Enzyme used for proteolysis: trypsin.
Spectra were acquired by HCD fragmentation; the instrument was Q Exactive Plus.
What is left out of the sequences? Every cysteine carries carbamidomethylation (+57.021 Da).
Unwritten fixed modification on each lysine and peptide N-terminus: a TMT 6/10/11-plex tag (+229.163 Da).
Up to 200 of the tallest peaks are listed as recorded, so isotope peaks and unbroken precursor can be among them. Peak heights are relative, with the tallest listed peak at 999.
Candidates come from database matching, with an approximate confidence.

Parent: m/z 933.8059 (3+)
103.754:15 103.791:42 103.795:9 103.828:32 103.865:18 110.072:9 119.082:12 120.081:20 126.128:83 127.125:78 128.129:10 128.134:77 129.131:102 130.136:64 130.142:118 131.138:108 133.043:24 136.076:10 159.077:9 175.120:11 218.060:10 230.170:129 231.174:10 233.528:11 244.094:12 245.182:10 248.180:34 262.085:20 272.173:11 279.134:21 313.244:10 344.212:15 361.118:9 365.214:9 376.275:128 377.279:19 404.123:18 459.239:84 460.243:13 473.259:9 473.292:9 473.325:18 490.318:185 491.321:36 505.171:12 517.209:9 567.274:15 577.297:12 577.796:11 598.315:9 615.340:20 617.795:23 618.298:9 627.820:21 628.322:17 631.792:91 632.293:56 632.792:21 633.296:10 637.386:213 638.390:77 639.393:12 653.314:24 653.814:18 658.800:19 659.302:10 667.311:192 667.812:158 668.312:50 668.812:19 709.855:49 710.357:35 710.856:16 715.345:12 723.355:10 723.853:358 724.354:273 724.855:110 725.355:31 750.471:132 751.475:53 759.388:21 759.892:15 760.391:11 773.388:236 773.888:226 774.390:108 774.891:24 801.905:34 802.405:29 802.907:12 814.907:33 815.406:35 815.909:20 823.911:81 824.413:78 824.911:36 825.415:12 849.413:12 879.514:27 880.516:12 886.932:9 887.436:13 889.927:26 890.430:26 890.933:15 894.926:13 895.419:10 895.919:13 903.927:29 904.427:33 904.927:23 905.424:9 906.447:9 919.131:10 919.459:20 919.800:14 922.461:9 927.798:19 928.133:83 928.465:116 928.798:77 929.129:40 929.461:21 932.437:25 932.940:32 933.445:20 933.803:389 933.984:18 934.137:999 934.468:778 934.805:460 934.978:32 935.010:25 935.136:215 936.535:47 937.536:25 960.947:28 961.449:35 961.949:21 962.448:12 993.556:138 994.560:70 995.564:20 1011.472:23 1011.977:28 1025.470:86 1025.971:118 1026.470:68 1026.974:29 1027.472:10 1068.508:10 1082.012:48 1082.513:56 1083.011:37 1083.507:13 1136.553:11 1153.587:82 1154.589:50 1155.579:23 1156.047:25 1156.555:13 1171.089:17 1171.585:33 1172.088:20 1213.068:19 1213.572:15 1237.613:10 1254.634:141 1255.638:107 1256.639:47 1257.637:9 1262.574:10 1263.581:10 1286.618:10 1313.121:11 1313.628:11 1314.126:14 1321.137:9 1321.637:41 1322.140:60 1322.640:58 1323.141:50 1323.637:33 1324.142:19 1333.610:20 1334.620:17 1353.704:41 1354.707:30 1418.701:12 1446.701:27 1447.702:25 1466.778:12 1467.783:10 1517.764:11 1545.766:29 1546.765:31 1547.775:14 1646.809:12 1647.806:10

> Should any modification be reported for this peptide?
No reportable modification.

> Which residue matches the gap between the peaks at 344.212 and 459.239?
Between the peaks lies a gap of 115.027, matching aspartate (D), for which the residue mass is 115.027.

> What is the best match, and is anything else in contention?
* NDRPNFCEALVTCGGELFNK, probability 0.99

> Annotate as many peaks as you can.
120.081 imm. F, 126.128 reporter ion, 127.125 reporter ion, 128.129 reporter ion, 128.134 reporter ion, 129.131 reporter ion, 130.136 reporter ion, 130.142 reporter ion, 131.138 reporter ion, 133.043 imm. C(cam), 218.060 int(CG), 230.170 whole tag, 231.174 whole tag+i, 244.094 int(GGE), 262.085 int(TC), 344.212 b1, 361.118 int(CEA), 376.275 y1, 377.279 y1+i, 404.123 int(CGGE), 459.239 b2, 460.243 b2+i, 473.292 y2-NH3, 490.318 y2, 491.321 y2+i, 567.274 b7^2, 577.297 y8^2, 577.796 y8^2+i, 598.315 b3-NH3, 615.340 b3, 627.820 y9^2, 628.322 y9^2+i, 631.792 b8^2, 632.293 b8^2+i, 632.792 b8^2+2i, 633.296 b8^2+3i, 637.386 y3, 638.390 y3+i, 639.393 y3+2i, 658.800 b9-NH3^2, 659.302 b9-NH3^2+i, 667.311 b9^2, 667.812 b9^2+i, 668.312 b9^2+2i, 668.812 b9^2+3i, 715.345 b10-NH3^2, 723.853 b10^2, 724.354 b10^2+i, 724.855 b10^2+2i, 725.355 b10^2+3i, 750.471 y4, 751.475 y4+i, 773.388 b11^2, 773.888 b11^2+i, 774.390 b11^2+2i, 774.891 b11^2+3i, 814.907 b12-H2O^2, 815.406 b12-H2O^2+i, 815.909 b12-H2O^2+2i, 823.911 b12^2, 824.413 b12^2+i, 824.911 b12^2+2i, 825.415 b12^2+3i, 879.514 y5, 880.516 y5+i, 894.926 b13-H2O^2, 903.927 b13^2, 904.427 b13^2+i, 904.927 b13^2+2i, 905.424 b13^2+3i, 927.798 precursor-H2O^3, 928.133 precursor-NH3^3, 928.465 precursor-NH3^3+i, 928.798 precursor-NH3^3+2i, 929.129 precursor-NH3^3+3i, 933.803 precursor^3, 934.137 precursor^3+i, 934.468 precursor^3+2i, 934.805 precursor^3+3i, 936.535 y6, 937.536 y6+i, 960.947 b15^2, 961.449 b15^2+i, 961.949 b15^2+2i, 962.448 b15^2+3i, 993.556 y7, 994.560 y7+i, 995.564 y7+2i, 1025.470 b16^2, 1025.971 b16^2+i, 1026.470 b16^2+2i, 1026.974 b16^2+3i, 1082.012 b17^2, 1082.513 b17^2+i, 1083.011 b17^2+2i, 1083.507 b17^2+3i, 1136.553 y8-NH3, 1153.587 y8, 1154.589 y8+i, 1171.089 y18^2, 1171.585 y18^2+i, 1172.088 y18^2+2i, 1237.613 y9-NH3, 1254.634 y9, 1255.638 y9+i, 1256.639 y9+2i, 1257.637 y9+3i, 1262.574 b8, 1263.581 b8+i, 1333.610 b9, 1334.620 b9+i, 1353.704 y10, 1354.707 y10+i, 1418.701 a10, 1446.701 b10, 1447.702 b10+i, 1466.778 y11, 1467.783 y11+i, 1517.764 a11, 1545.766 b11, 1546.765 b11+i, 1547.775 b11+2i, 1646.809 b12, 1647.806 b12+i

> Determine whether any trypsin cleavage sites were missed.
It has none.

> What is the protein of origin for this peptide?
2-oxoacid ferredoxin oxidoreductase (DQK91_21480, A0A6P1ZBS4), residues 248 to 267 (not unique: other genes encoding it, 1).

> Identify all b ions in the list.
b1, b2, b3, b7, b8, b9, b10, b11, b12, b13, b15, b16 and b17.